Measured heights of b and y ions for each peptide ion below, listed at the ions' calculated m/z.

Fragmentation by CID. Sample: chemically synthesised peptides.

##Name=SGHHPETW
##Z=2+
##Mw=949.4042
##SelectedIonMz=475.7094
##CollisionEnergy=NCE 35
205.097 / 64.0 [y(1)]
258.619 / 4.0 [b(5)²⁺]
282.120 / 11.0 [b(3)]
306.145 / 99.0 [y(2)]
323.141 / 6.0 [b(6)²⁺]
373.664 / 62.0 [b(7)²⁺]
403.683 / 33.0 [y(6)²⁺]
419.179 / 100.0 [b(4)]
432.193 / 11.0 [y(7)²⁺]
435.187 / 6.0 [y(3)]
516.231 / 4.0 [b(5)]
532.240 / 72.0 [y(4)]
645.274 / 91.0 [b(6)]
669.299 / 9.0 [y(5)]
746.322 / 76.0 [b(7)]
806.358 / 3.0 [y(6)]

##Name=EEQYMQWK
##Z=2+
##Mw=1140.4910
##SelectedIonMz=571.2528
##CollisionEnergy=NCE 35
259.092 / 5.1 [b(2)]
333.192 / 55.7 [y(2)]
387.151 / 2.5 [b(3)]
442.210 / 27.9 [y(6)²⁺]
461.251 / 100.0 [y(3)]
550.214 / 3.8 [b(4)]
592.291 / 96.2 [y(4)]
681.255 / 3.8 [b(5)]
755.354 / 72.2 [y(5)]
809.313 / 3.8 [b(6)]
883.413 / 16.5 [y(6)]
995.393 / 3.8 [b(7)]

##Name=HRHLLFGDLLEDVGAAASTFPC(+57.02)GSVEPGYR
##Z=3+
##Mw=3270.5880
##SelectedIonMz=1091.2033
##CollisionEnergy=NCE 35
338.182 / 1.0 [y(2)]
402.735 / 2.0 [b(6)²⁺]
431.226 / 2.0 [b(3)]
432.714 / 1.0 [y(8)²⁺]
488.759 / 3.0 [b(8)²⁺]
492.257 / 22.0 [y(4)]
512.729 / 1.0 [y(9)²⁺]
544.310 / 5.0 [b(4)]
545.301 / 4.0 [b(9)²⁺]
561.256 / 4.0 [y(10)²⁺]
601.843 / 3.0 [b(10)²⁺]
621.299 / 6.0 [y(5)]
634.790 / 4.0 [y(11)²⁺]
657.394 / 6.0 [b(5)]
666.365 / 4.0 [b(11)²⁺]
685.314 / 1.0 [y(12)²⁺]
720.367 / 5.0 [y(6)]
723.878 / 12.0 [b(12)²⁺]
728.830 / 2.0 [y(13)²⁺]
764.348 / 4.0 [y(14)²⁺]
773.412 / 16.0 [b(13)²⁺]
801.923 / 7.0 [b(14)²⁺]
804.463 / 6.0 [b(6)]
807.400 / 3.0 [y(7)]
835.386 / 5.0 [y(16)²⁺]
837.442 / 19.0 [b(15)²⁺]
861.484 / 5.0 [b(7)]
863.896 / 8.0 [y(17)²⁺]
864.421 / 11.0 [y(8)]
872.960 / 35.0 [b(16)²⁺]
908.479 / 55.0 [b(17)²⁺]
913.431 / 5.0 [y(18)²⁺]
951.995 / 30.0 [b(18)²⁺]
976.511 / 15.0 [b(8)]
1002.518 / 24.0 [b(19)²⁺]
1024.452 / 15.0 [y(9)]
1035.465 / 2.0 [y(20)²⁺]
1076.053 / 89.0 [b(20)²⁺]
1121.504 / 100.0 [y(10)]
1124.579 / 5.0 [b(21)²⁺]
1148.549 / 5.0 [y(22)²⁺]
1202.679 / 5.0 [b(10)]
1204.594 / 10.0 [b(22)²⁺]
1206.063 / 6.0 [y(23)²⁺]
1233.105 / 8.0 [b(23)²⁺]
1234.574 / 4.0 [y(24)²⁺]
1268.573 / 32.0 [y(11)]
1276.621 / 8.0 [b(24)²⁺]
1308.108 / 5.0 [y(25)²⁺]
1326.155 / 24.0 [b(25)²⁺]
1331.722 / 7.0 [b(11)]
1364.650 / 4.0 [y(26)²⁺]
1369.620 / 14.0 [y(12)]
1390.677 / 84.0 [b(26)²⁺]
1421.192 / 4.0 [y(27)²⁺]
1439.203 / 3.0 [b(27)²⁺]
1446.749 / 7.0 [b(12)]
1456.653 / 22.0 [y(13)]
1467.714 / 1.0 [b(28)²⁺]
1489.721 / 4.0 [y(28)²⁺]
1527.690 / 17.0 [y(14)]
1545.817 / 3.0 [b(13)]
1549.245 / 10.0 [b(29)²⁺]
1567.772 / 1.0 [y(29)²⁺]
1598.727 / 7.0 [y(15)]
1669.764 / 2.0 [y(16)]
1673.876 / 2.0 [b(15)]
1726.785 / 6.0 [y(17)]
1744.913 / 1.0 [b(16)]
1815.950 / 3.0 [b(17)]
1825.854 / 4.0 [y(18)]
1902.982 / 2.0 [b(18)]

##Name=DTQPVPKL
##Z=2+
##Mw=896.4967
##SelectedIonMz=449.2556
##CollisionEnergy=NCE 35
217.082 / 6.0 [b(2)]
260.197 / 4.0 [y(2)]
277.189 / 2.0 [y(5)²⁺]
341.218 / 15.0 [y(6)²⁺]
345.140 / 14.0 [b(3)]
357.250 / 45.0 [y(3)]
383.708 / 5.0 [b(7)²⁺]
391.742 / 5.0 [y(7)²⁺]
442.193 / 3.0 [b(4)]
456.318 / 2.0 [y(4)]
541.262 / 36.0 [b(5)]
553.371 / 100.0 [y(5)]
638.314 / 4.0 [b(6)]
681.429 / 7.0 [y(6)]
766.409 / 4.0 [b(7)]

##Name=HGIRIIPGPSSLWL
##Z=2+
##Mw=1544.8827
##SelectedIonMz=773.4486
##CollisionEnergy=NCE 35
318.181 / 4.4 [y(2)]
464.273 / 2.2 [b(4)]
514.804 / 4.4 [b(10)²⁺]
558.320 / 17.6 [b(11)²⁺]
577.357 / 5.5 [b(5)]
614.862 / 29.7 [b(12)²⁺]
676.408 / 2.2 [y(12)²⁺]
690.441 / 100.0 [b(6)]
702.382 / 6.6 [y(6)]
704.919 / 2.2 [y(13)²⁺]
707.901 / 61.5 [b(13)²⁺]
759.404 / 2.2 [y(7)]
787.494 / 3.3 [b(7)]
844.515 / 5.5 [b(8)]
856.456 / 89.0 [y(8)]
969.540 / 5.5 [y(9)]
1028.600 / 2.2 [b(10)]
1115.632 / 3.3 [b(11)]
1228.716 / 22.0 [b(12)]
1238.726 / 2.2 [y(11)]
1351.810 / 2.2 [y(12)]
1408.831 / 2.2 [y(13)]

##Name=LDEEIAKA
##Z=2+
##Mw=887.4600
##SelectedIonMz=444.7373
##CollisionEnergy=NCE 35
201.639 / 5.5 [y(4)²⁺]
218.150 / 39.7 [y(2)]
229.118 / 64.4 [b(2)]
289.187 / 32.9 [y(3)]
330.682 / 4.1 [y(6)²⁺]
358.161 / 15.1 [b(3)]
388.195 / 2.7 [y(7)²⁺]
400.213 / 89.1 [b(7)²⁺]
402.271 / 32.9 [y(4)]
487.203 / 17.8 [b(4)]
531.314 / 17.8 [y(5)]
600.288 / 19.2 [b(5)]
660.356 / 100.0 [y(6)]
671.325 / 89.1 [b(6)]
775.383 / 27.4 [y(7)]
799.420 / 16.4 [b(7)]

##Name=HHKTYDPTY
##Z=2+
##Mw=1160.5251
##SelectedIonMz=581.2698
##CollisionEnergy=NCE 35
182.081 / 5.0 [y(1)]
252.638 / 2.0 [b(4)²⁺]
275.125 / 22.0 [b(2)]
283.129 / 6.0 [y(2)]
380.182 / 88.0 [y(3)]
391.683 / 4.0 [b(6)²⁺]
490.733 / 100.0 [b(8)²⁺]
495.209 / 4.0 [y(4)]
504.268 / 28.0 [b(4)]
512.740 / 54.0 [y(8)²⁺]
658.272 / 1.0 [y(5)]
667.331 / 3.0 [b(5)]
782.358 / 100.0 [b(6)]
887.415 / 38.0 [y(7)]
980.458 / 2.0 [b(8)]
1024.473 / 13.0 [y(8)]

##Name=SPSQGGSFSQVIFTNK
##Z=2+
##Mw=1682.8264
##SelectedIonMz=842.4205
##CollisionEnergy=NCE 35
261.156 / 6.0 [y(2)]
272.124 / 1.0 [b(3)]
362.203 / 30.0 [y(3)]
400.183 / 12.0 [b(4)]
457.204 / 5.0 [b(5)]
509.272 / 100.0 [y(4)]
514.226 / 3.0 [b(6)]
601.258 / 5.0 [b(7)]
622.356 / 67.0 [y(5)]
642.833 / 3.0 [y(12)²⁺]
706.862 / 18.0 [y(13)²⁺]
721.424 / 29.0 [y(6)]
748.326 / 10.0 [b(8)]
750.378 / 20.0 [y(14)²⁺]
798.904 / 16.0 [y(15)²⁺]
849.483 / 7.0 [y(7)]
936.515 / 60.0 [y(8)]
963.417 / 8.0 [b(10)]
1062.485 / 32.0 [b(11)]
1083.583 / 40.0 [y(9)]
1170.615 / 23.0 [y(10)]
1175.569 / 66.0 [b(12)]
1227.637 / 37.0 [y(11)]
1284.658 / 86.0 [y(12)]
1322.638 / 24.0 [b(13)]
1412.717 / 9.0 [y(13)]
1423.685 / 10.0 [b(14)]
1499.749 / 14.0 [y(14)]
1537.728 / 5.0 [b(15)]